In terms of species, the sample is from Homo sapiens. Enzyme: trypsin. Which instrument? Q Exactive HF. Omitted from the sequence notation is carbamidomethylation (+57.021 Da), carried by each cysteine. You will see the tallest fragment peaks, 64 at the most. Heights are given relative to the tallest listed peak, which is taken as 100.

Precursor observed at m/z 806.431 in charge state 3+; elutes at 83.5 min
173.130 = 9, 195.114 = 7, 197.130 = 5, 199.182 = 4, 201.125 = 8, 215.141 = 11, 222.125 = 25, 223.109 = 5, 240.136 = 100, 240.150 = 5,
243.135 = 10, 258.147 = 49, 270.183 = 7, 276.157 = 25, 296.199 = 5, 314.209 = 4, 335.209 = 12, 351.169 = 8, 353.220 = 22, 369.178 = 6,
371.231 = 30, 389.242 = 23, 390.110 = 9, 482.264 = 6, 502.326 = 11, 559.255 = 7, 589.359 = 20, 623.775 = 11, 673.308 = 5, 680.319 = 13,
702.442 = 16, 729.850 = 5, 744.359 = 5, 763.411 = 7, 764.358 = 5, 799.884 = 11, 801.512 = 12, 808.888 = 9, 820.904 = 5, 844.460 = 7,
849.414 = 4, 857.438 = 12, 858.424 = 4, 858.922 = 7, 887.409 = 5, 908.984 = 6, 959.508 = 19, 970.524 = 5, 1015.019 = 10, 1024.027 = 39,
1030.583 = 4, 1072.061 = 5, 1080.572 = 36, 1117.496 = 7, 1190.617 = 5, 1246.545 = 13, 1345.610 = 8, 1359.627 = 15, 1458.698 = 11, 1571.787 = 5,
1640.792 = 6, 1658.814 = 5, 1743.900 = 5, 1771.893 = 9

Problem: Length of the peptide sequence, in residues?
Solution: Residues: 20.

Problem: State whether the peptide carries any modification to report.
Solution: No, nothing to report.

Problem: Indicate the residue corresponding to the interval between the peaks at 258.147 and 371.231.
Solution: Between the peaks lies a gap of 113.084, matching leucine or isoleucine (L/I), for which the residue mass is 113.084.

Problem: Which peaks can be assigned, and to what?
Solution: 276.16 y2 | 389.24 y3 | 502.33 y4 | 589.36 y5 | 702.44 y6 | 801.51 y7 | 1030.58 y9 | 1190.62 y10 | 844.46 y14^2 | 908.98 y15^2 | 959.51 y16^2 | 1024.03 y17^2 | 1080.57 y18^2 | 763.41 y19^3 | 258.15 b2 | 371.23 b3 | 808.89 b13^2 | 858.42 b14^2 | 1015.02 b17^2 | 1072.06 y18-NH3^2 | 240.14 b2-H2O | 353.22 b3-H2O | 482.26 b4-H2O | 799.88 b13-H2O^2 | 849.41 b14-H2O^2 | 173.13 internal LS-CO | 201.13 internal LS | 215.14 internal IE-CO | 243.14 internal IE | 296.20 internal LSL-H2O | 314.21 internal LSL | 390.11 internal CND | 858.92 b14^2+i

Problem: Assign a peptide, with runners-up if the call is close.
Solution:
1. EKIETELRDICNDVLSLLEK (confidence 99%)